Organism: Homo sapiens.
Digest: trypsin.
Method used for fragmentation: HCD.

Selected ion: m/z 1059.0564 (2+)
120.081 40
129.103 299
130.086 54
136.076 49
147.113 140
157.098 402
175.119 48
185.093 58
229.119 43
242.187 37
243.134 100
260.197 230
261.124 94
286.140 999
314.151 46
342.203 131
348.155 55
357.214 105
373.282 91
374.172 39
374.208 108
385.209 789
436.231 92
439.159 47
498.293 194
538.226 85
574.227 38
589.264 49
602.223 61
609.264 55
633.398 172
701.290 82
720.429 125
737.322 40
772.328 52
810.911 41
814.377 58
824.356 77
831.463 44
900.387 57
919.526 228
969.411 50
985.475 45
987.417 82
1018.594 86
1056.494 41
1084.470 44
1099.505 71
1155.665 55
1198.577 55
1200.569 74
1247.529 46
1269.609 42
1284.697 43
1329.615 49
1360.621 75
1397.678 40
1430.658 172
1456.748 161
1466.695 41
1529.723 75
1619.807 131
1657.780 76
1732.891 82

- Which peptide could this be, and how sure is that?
  1. [+43.0058]-IEVLYGDEHVAQSPYILK (probable)

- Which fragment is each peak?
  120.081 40 ?
129.103 299 a1
130.086 54 y1-NH3
136.076 49 Imm-Y
147.113 140 y1
157.098 402 b1
175.119 48 ?
185.093 58 internal-SP
229.119 43 internal-EV
242.187 37 y2-H2O
243.134 100 ?
260.197 230 y2
261.124 94 internal-PY
286.140 999 b2
314.151 46 ?
342.203 131 internal-EVL
348.155 55 internal-SPY
357.214 105 a3
373.282 91 y3
374.172 39 ?
374.208 108 internal-PYI
385.209 789 b3
436.231 92 internal-HVAQ
439.159 47 internal-GDEH
498.293 194 b4
538.226 85 ?
574.227 38 ?
589.264 49 ?
602.223 61 ?
609.264 55 ?
633.398 172 y5
701.290 82 ?
720.429 125 y6
737.322 40 ?
772.328 52 ?
810.911 41 ?
814.377 58 ?
824.356 77 ?
831.463 44 y7-NH3
900.387 57 ?
919.526 228 y8
969.411 50 ?
985.475 45 ?
987.417 82 ?
1018.594 86 y9
1056.494 41 ?
1084.470 44 ?
1099.505 71 b9
1155.665 55 ?
1198.577 55 b10
1200.569 74 ?
1247.529 46 ?
1269.609 42 b11
1284.697 43 y11
1329.615 49 ?
1360.621 75 ?
1397.678 40 b12
1430.658 172 ?
1456.748 161 y13
1466.695 41 b13-H2O
1529.723 75 ?
1619.807 131 y14
1657.780 76 ?
1732.891 82 y15

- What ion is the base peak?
  The m/z 286.140 peak is b2, meaning the first 2 residues (IE), charge 1+.

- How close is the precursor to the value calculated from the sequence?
  From the calculated m/z, 1059.0493, an error of +6.7 ppm follows.